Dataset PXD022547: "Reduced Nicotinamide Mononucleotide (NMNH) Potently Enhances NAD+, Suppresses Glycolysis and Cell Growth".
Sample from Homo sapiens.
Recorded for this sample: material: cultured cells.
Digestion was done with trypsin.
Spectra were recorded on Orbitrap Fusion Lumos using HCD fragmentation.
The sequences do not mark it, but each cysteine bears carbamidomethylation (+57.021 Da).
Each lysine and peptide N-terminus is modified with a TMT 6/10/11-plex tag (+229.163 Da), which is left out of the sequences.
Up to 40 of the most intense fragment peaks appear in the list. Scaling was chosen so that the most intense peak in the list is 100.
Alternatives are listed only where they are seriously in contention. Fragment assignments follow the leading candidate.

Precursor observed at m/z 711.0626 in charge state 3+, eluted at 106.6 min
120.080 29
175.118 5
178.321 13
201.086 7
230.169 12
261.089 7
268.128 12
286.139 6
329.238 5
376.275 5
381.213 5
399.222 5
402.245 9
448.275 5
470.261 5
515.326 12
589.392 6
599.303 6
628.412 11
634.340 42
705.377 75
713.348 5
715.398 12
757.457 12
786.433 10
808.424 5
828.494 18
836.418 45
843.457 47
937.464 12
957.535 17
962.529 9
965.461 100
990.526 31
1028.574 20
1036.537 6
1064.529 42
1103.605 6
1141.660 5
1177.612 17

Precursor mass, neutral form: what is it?
First m/z − 1.00728, then × 3: 2130.166 Da.

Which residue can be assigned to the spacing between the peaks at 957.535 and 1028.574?
Observed difference: 71.039. Matching residue: alanine (A). Residue mass: 71.037.

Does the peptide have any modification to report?
No.

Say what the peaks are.
175.118: y1 +R, 402.245: y3 +NL, 628.412: y5 +LL, 757.457: y6 +E, 828.494: y7 +A, 957.535: y8 +E, 1028.574: y9 +A, 1141.660: y10 +L, 329.238: b1 +V, 715.398: b4 +WAE, 786.433: b5 +A, 843.457: b6 +G, 990.526: b7 +F, 1103.605: b8 +L, 470.261: y8-H2O^2, 962.529: a7, 201.086: AE internal, 120.080: immonium F, 230.169: cleaved tag

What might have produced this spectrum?
VWAEAGFLAEAELLNLR
Chance of being right: 0.99